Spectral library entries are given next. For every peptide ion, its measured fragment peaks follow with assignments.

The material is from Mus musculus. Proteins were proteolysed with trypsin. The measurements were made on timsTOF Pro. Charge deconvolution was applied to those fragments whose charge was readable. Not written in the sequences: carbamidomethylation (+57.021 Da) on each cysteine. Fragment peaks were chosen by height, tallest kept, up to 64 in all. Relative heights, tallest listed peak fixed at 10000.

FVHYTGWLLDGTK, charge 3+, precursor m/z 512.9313
```
229.120; 234 <internal LD>
256.092; 176
257.128; 167
263.632; 180
301.129; 591 <internal HY>
305.181; 1212 <y3>
309.138; 169
309.646; 236
323.141; 175
323.172; 181
345.156; 236 <internal TGW>
366.192; 185 <b3-H2O>
372.187; 186
381.692; 196
384.201; 1787 <b3>
387.185; 474 <internal LDGT>
399.224; 233 <internal LLDG>
400.196; 234 <internal VHY>
402.196; 830 <y4-H2O>
420.207; 2942 <y4>
428.191; 240
446.212; 240 <b7^2>
446.712; 305
459.197; 884 <internal HYTG>
480.238; 158
497.272; 272
515.286; 732 <y5-H2O>
520.275; 174
525.258; 507
533.292; 10000 <y5>
543.277; 206
547.267; 567 <b4>
555.240; 189
568.254; 222
585.267; 371
597.751; 171
617.283; 445
630.307; 174 <b5-H2O>
642.303; 169
645.278; 533
646.376; 6318 <y6>
648.313; 771 <b5>
677.345; 602
682.888; 179
687.323; 1968 <b6-H2O>
705.335; 3838 <b6>
727.347; 180
762.360; 562
774.367; 202
775.365; 249
789.368; 216
792.374; 303
818.405; 166
819.431; 160
832.455; 334 <y7>
847.420; 737
863.419; 4165 <a7>
875.446; 288
891.416; 3147 <b7>
1004.490; 595 <b8>
1199.554; 164
1200.594; 158
1424.697; 180
1519.798; 219
```
Chance of being right: 99%

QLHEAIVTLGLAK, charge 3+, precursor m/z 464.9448
```
218.148; 747 <y2>
223.151; 307
229.132; 356
242.055; 328
246.125; 374
271.106; 396
272.161; 398 <internal TLG>
286.177; 703
304.138; 352
308.167; 530
338.143; 844 <internal HEA>
357.249; 670
362.182; 1228 <b3-NH3>
379.206; 943 <b3>
380.189; 519
386.233; 463
388.253; 4844 <y4>
416.217; 653
429.277; 681
456.281; 848
471.275; 1114
473.246; 776
479.233; 883
480.223; 703
484.199; 898
491.223; 4197 <b4-NH3>
508.250; 3052 <b4>
534.271; 966
551.293; 1544 <a5>
561.279; 1284 <b5-H2O>
562.261; 4082 <b5-NH3>
567.339; 635 <y11-H2O^2>
571.274; 704
576.318; 1240
579.289; 5435 <b5>
584.370; 709 <y6-H2O>
602.387; 10000 <y6>
624.349; 519
626.402; 602
629.393; 480
662.323; 732
674.363; 1279 <b6-H2O>
675.342; 1843 <b6-NH3>
683.446; 451 <y7-H2O>
684.442; 553
686.376; 507
692.372; 7632 <b6>
701.454; 3110 <y7>
716.354; 748
731.394; 379
734.377; 742
774.407; 329 <b7-NH3>
780.410; 374
781.413; 476
783.415; 318
791.442; 1508 <b7>
826.381; 647
831.427; 2275
857.444; 502
875.481; 296
915.495; 351
1001.578; 568
1501.002; 2747
2488.244; 1261
```
Chance of being right: 99%